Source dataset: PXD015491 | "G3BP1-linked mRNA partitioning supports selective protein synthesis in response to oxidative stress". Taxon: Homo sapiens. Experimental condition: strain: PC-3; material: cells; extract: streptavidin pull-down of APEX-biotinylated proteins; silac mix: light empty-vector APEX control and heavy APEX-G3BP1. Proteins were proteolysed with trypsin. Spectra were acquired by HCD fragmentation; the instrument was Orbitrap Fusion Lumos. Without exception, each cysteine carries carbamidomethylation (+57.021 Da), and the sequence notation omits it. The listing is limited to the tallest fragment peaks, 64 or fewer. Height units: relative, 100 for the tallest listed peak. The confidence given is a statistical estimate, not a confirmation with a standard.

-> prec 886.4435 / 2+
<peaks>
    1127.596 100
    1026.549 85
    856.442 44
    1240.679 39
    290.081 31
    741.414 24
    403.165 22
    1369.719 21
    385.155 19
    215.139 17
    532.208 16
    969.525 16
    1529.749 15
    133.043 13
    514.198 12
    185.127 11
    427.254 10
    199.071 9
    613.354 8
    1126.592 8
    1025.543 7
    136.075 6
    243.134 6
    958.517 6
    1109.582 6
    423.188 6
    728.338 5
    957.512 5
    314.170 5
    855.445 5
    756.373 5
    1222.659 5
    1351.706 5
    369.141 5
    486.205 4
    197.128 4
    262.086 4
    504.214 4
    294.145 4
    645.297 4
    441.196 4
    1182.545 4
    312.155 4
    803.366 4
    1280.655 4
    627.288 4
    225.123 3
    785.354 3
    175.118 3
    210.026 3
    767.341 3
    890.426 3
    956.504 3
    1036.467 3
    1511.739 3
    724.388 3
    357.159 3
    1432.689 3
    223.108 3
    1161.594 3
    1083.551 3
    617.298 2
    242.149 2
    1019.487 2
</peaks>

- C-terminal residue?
  It is arginine (R).

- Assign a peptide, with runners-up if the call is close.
  EICELTGIDQSVLER(+10) (confidence 99%)

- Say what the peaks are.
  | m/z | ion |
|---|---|
| 133.043 | imm. C(cam) |
| 185.127 | y1 |
| 215.139 | a2 |
| 225.123 | b2-18 |
| 243.134 | b2 |
| 262.086 | internal-CE-28 |
| 290.081 | internal-CE |
| 314.170 | y2 |
| 385.155 | b3-18 |
| 403.165 | b3 |
| 427.254 | y3 |
| 504.214 | a4 |
| 514.198 | b4-18 |
| 532.208 | b4 |
| 613.354 | y5 |
| 617.298 | a5 |
| 627.288 | b5-18 |
| 645.297 | b5 |
| 724.388 | y6-17 |
| 741.414 | y6 |
| 756.373 | y13-18(2+) |
| 785.354 | b7-18 |
| 803.366 | b7 |
| 856.442 | y7 |
| 969.525 | y8 |
| 1026.549 | y9 |
| 1109.582 | y10-18 |
| 1127.596 | y10 |
| 1222.659 | y11-18 |
| 1240.679 | y11 |
| 1351.706 | y12-18 |
| 1369.719 | y12 |
| 1511.739 | y13-18 |
| 1529.749 | y13 |

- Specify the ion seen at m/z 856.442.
  What appears at m/z 856.442 is y7, namely the last 7 residues (DQSVLER), charge 1+.

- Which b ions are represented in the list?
  b2, b3, b4, b5 and b7.

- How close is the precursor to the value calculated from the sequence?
  +1.5 ppm, based on a calculated m/z of 886.4421.